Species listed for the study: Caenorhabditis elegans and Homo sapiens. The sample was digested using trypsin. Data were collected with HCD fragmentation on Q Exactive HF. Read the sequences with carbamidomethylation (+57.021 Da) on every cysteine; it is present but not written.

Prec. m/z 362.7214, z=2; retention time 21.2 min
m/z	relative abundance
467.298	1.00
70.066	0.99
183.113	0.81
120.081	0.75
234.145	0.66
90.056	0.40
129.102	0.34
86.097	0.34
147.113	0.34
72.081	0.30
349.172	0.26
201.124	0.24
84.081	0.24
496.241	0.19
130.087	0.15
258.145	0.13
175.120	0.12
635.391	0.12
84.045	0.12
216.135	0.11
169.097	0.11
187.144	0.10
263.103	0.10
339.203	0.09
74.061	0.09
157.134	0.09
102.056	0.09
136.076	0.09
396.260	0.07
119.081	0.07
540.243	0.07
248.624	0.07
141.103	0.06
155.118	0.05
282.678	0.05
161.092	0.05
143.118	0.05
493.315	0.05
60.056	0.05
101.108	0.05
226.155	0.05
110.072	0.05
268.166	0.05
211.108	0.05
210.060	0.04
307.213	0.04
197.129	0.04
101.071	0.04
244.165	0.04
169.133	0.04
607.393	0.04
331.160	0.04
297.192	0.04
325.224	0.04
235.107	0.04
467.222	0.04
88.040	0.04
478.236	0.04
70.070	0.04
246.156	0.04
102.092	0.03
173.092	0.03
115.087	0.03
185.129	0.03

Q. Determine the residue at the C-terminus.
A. A = alanine.

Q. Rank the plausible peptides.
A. KPVAAPAA
Est. probability: 0.99

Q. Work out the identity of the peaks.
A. P immonium = 70.066 | V immonium = 72.081 | K-NH3 immonium = 84.081 | y1 = 90.056 | a1 = 101.108 | y2 = 161.092 | b2 = 226.155 | y3 = 258.145 | int(PVA) = 268.166 | b6++ = 282.678 | b3-H2O = 307.213 | b3 = 325.224 | int(PVAA) = 339.203 | b4 = 396.260 | b5 = 467.298 | a7 = 607.393 | b7 = 635.391